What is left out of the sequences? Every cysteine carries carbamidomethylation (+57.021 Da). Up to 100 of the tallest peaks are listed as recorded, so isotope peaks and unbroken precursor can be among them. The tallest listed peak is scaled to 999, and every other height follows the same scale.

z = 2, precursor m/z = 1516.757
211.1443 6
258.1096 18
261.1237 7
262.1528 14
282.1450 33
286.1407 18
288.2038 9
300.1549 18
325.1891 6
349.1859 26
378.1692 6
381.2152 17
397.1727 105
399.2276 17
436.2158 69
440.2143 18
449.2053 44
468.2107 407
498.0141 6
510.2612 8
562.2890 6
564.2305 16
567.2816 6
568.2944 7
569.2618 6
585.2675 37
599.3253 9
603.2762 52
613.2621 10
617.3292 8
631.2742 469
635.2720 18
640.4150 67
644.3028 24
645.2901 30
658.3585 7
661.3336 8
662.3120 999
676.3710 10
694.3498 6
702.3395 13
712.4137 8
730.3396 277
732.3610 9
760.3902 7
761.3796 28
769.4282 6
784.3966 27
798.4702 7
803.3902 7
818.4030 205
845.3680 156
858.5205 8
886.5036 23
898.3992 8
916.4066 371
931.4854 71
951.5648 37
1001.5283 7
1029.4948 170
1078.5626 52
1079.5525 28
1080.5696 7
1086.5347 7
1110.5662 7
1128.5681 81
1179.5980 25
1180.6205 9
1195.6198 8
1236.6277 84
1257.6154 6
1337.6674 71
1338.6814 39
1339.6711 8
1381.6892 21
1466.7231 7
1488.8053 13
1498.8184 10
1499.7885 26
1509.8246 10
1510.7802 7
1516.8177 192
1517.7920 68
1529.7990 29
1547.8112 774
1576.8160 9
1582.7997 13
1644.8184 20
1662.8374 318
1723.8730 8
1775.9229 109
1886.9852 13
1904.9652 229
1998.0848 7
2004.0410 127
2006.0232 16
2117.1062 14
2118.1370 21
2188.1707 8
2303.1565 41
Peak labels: 211.1443 PI internal | 258.1096 ADA internal | 262.1528 y2 | 282.1450 b3 | 286.1407 VAD internal | 300.1549 DAL internal | 349.1859 y3 | 378.1692 YVD internal | 397.1727 b4 | 399.2276 VDAL internal | 436.2158 y4 | 440.2143 a5 | 449.2053 DAYV internal | 468.2107 b5 | 603.2762 a6 | 613.2621 b6-H2O | 617.3292 PITGTF internal | 631.2742 b6 | 644.3028 y6-H2O | 645.2901 y6-NH3 | 662.3120 y6 | 730.3396 b7 | 761.3796 y7 | 818.4030 y8 | 845.3680 b8 | 898.3992 b9-H2O | 916.4066 b9 | 931.4854 y9 | 1029.4948 b10 | 1078.5626 y10 | 1128.5681 b11 | 1179.5980 y11 | 1236.6277 y12 | 1257.6154 b12 | 1337.6674 y13 | 1338.6814 y13 isotope | 1529.7990 y15-H2O | 1547.8112 y15 | 1644.8184 y16-H2O | 1662.8374 y16 | 1775.9229 y17 | 1904.9652 y18 | 2004.0410 y19 | 2117.1062 y20 | 2188.1707 y21 | 2303.1565 y22
Putative peptide: [Gln->pyro-Glu]-QVADAYVDALVELDPITGTFLGVPESSSR (99%)
Modifications: cyclisation to pyroglutamate on the N-terminus
Intensity explained: 86%
Cleavages seen: 23 of 28
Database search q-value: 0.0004
Source protein: DUF885 domain-containing protein (SRIMR7_37235, A0ABY3ZEA7)
Location: 15-43
Organism: Streptomyces rimosus
Measured neutral mass: 3031.499 Da

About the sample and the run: Sample from Streptomyces rimosus subsp. rimosus. Conditions of this sample: material: cells. The proteins were cleaved with trypsin. Data were collected on Q Exactive HF. Fragments with a clear isotope pattern were recalculated as singly charged ions.